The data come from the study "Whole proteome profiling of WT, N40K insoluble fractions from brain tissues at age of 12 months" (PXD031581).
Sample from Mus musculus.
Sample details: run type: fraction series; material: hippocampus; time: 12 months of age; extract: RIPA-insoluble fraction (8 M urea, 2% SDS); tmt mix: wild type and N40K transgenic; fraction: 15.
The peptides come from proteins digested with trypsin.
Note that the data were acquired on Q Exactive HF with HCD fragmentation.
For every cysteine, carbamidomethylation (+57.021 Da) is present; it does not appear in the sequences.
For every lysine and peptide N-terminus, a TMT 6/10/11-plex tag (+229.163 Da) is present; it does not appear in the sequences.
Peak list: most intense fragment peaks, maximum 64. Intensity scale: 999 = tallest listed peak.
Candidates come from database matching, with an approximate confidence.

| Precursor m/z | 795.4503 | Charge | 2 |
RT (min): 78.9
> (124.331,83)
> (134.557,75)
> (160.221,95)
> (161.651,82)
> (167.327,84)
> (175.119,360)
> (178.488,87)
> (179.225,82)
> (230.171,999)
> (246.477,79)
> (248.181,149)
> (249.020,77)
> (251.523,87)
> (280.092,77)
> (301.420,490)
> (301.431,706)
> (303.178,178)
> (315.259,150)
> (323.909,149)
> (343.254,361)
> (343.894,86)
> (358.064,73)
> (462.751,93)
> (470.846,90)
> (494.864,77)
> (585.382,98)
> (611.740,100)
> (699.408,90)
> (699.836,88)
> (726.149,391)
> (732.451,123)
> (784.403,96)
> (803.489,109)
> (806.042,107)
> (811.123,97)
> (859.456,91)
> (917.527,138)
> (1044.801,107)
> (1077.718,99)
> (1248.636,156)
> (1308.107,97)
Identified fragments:
175.119: y1
303.178: y2
343.254: b1
585.382: b3
732.451: b4
803.489: b5
917.527: b6
315.259: a1
230.171: intact tag
Best hit: IIEFANIQEQR (confident)
Elemental formula: C68[13C]4H117N18[15N]O21
Mass error: +5.3 ppm
Share of listed intensity explained: 37%
Bonds covered: 7 of 10
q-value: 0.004
Protein: Meiosis-specific nuclear structural protein 1 (Mns1, Q61884)
Residues: 270-280
Organism: Mus musculus